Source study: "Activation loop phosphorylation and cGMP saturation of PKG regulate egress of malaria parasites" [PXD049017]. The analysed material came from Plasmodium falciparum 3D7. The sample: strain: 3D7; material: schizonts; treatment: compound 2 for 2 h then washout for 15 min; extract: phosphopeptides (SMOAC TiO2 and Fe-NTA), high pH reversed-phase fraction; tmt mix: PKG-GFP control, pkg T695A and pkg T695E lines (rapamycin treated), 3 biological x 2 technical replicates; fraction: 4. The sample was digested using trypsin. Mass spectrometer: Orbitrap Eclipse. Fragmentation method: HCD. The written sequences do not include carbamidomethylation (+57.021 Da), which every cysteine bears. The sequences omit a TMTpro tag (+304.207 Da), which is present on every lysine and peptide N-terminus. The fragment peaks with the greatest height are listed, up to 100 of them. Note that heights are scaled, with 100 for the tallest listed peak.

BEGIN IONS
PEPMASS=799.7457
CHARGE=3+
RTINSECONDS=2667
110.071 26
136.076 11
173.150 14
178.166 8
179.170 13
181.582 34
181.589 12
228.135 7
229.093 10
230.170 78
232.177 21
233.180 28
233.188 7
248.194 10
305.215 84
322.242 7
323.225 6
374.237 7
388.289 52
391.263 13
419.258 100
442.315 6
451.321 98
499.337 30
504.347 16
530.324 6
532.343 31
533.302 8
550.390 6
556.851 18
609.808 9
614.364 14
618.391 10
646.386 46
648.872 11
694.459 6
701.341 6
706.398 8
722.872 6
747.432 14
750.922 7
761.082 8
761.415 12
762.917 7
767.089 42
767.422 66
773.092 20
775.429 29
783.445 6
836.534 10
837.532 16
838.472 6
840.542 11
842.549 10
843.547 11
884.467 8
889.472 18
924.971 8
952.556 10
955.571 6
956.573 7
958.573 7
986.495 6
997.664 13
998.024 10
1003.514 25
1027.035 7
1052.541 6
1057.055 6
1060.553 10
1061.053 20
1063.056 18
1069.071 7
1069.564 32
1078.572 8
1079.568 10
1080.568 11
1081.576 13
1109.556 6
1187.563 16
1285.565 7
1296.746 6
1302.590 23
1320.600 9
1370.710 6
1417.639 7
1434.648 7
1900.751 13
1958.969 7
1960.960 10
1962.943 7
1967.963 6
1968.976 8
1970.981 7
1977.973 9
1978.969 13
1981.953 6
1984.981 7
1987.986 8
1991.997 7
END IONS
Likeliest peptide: NLNENNS(+79.97)DDNKK (prob. 99%)
Formula: C78[13C]21H165N22[15N]6O37P | Intensity explained: 48% | Backbone bonds with an ion: 11 of 11 | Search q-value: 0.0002 | Organism: Plasmodium falciparum | Measured neutral mass: 2396.215 Da | Order taken from the database: none
Fragment ions:
y1: 451.32
y2^2+: 442.32
y3: 997.66
y3^2+: 499.34
y4^2+: 556.85
y5^2+: 614.36
y11: 1978.97
b1: 419.26
b2: 532.34
b3: 646.39
b4: 775.43
b5: 889.47
b6: 1003.51
y6-H3PO4: 1296.75
y6-H3PO4^2+: 648.87
y8-H3PO4^2+: 762.92
y10-H3PO4^2+: 884.47
y11-H2O: 1960.96
b6-NH3: 986.50
b8-H3PO4: 1187.56
b9-H3PO4: 1302.59
b11-H3PO4^2+: 924.97
a1: 391.26
a2: 504.35
a3: 618.39
a4: 747.43
p-H3PO4^3+: 767.09
tag ion: 305.22
p-H3PO4^3+ iso1: 767.42